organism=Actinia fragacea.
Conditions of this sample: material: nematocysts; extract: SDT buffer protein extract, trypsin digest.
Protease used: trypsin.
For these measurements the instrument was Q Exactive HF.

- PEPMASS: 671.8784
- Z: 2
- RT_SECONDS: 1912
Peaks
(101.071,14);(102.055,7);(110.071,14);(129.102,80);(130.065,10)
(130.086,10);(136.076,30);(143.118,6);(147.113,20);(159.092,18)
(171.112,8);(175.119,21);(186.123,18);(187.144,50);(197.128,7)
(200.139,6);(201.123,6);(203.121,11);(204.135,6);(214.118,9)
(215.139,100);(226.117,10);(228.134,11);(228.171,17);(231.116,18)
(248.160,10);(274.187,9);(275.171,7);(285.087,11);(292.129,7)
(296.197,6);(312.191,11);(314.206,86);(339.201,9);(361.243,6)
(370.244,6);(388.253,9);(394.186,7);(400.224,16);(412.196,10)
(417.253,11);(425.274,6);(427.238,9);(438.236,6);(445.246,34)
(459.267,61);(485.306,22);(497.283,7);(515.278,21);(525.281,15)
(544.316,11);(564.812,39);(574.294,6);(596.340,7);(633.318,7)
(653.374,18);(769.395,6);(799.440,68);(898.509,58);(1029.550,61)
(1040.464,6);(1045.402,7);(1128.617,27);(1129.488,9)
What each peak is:
- 175.119: y1 +R
- 459.267: y4 +GVQ
- 574.294: y5 +D
- 799.440: y7 +KP
- 400.224: y7 2+
- 898.509: y8 +V
- 1029.550: y9 +M
- 515.278: y9 2+
- 1128.617: y10 +V
- 564.812: y10 2+
- 215.139: b2 +TL
- 314.206: b3 +V
- 445.246: b4 +M
- 544.316: b5 +V
- 197.128: b2-H2O
- 296.197: b3-H2O
- 427.238: b4-H2O
- 187.144: a2
- 417.253: a4
- 200.139: int(VQ-CO)
- 203.121: int(VM-CO)
- 228.134: int(VQ)
- 228.171: int(VK)
- 231.116: int(VM)
- 101.071: immonium Q
Suggested sequence: TLVMVKPDGVQR (prob. 98%)
Elemental formula: C58H103N17O17S | Theoretical neutral mass: 1341.7439 Da | Error: -1.2 ppm | Explained intensity: 62% | Source protein: Nucleoside diphosphate kinase (LOC116296968, A0A6P8I8H1) | Precursor neutral mass: 1341.742 Da | Order not shown by the fragments: T1-L2, K6-P7, G9-Q11